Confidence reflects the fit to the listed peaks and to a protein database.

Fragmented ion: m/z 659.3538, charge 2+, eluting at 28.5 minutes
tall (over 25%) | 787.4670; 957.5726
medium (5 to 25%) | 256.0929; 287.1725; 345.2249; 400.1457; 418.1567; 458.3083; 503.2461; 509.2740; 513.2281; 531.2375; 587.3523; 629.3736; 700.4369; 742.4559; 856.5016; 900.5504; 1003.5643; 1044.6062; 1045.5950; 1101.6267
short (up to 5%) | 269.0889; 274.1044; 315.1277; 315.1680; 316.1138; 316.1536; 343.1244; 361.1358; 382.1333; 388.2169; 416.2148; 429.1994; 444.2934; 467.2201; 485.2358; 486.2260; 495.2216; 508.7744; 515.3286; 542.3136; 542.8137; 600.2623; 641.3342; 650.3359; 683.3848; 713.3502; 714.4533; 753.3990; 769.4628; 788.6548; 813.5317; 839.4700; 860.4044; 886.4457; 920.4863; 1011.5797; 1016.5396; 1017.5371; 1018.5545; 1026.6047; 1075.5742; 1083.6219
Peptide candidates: {"DTGSGISLELLGR": "99%"}
Mods: none
Error: -0.4 ppm
Backbone bonds with an ion: 9 of 12
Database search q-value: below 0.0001
Protein match: histidine kinase (mokA, Q9AJP5)
Protein positions: 968-980
Species: Myxococcus xanthus
Precursor neutral mass: 1316.693 Da
Order not fixed by the main ion series: D1-T2, L11-R13
Fragment ions: b3-18 (256.0929), b3 (274.1044), internal GSGI (315.1680), b4-18 (343.1244), y3 (345.2249), b4 (361.1358), b5-18 (400.1457), b5 (418.1567), y4 (458.3083), a6 (503.2461), b6-18 (513.2281), b6 (531.2375), y11-18^2 (542.3136), y11-18^2 13C (542.8137), y5 (587.3523), b7-18 (600.2623), y6 (700.4369), b8-18 (713.3502), y7-18 (769.4628), y7 (787.4670), b9 (860.4044), y8 (900.5504), y9 (957.5726), y10 (1044.6062), y11-18 (1083.6219), y11 (1101.6267)

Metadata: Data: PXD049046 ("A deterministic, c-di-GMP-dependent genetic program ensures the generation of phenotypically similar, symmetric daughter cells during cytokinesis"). The sample was prepared from Myxococcus xanthus. Enzymatic digestion was performed using trypsin. Run on Orbitrap Exploris 480, fragmented with HCD.